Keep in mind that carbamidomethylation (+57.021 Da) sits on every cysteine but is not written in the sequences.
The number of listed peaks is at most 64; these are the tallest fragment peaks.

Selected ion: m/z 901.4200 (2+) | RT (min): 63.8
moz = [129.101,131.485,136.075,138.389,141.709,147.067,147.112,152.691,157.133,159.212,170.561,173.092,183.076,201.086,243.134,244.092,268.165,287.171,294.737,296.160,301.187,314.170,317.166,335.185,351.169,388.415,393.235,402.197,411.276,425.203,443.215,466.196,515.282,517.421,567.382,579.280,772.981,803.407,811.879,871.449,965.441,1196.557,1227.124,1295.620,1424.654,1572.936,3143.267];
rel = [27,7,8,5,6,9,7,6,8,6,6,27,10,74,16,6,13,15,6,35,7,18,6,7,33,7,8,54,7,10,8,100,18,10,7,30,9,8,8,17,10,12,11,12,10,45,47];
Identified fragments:
147.11 → y(1) +K
351.17 → y(3) +GM(ox)
466.20 → y(4) +N(deam)
579.28 → y(5) +I
1196.56 → y(10)
201.09 → b(2) +EA
314.17 → b(3) +I
443.22 → b(4) +E
129.10 → y(1)-H2O
287.17 → y(3)-CH4SO
515.28 → y(5)-CH4SO
402.20 → y(7)-NH3^2+
871.45 → y(8)-CH4SO
1295.62 → y(11)-CH4SO
183.08 → b(2)-H2O
296.16 → b(3)-H2O
425.20 → b(4)-H2O
173.09 → a(2)
243.13 → int(IE)
244.09 → int(DQ)
136.08 → imm Y
ID: EAIEYNFDQIIN(deam)GM(ox)K (confidence 99%)
PTMs: deamidation on N12 and oxidation on M14
Monoisotopic mass: 1800.8240 Da
Precursor error: +0.8 ppm
Observed mass: 1800.825 Da
Residues the ladder does not order: E1-A2, N6-I10, G13-M14

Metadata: The sample comes from Schistosoma mansoni. Digestion protease: trypsin. These spectra were measured on Q Exactive HF.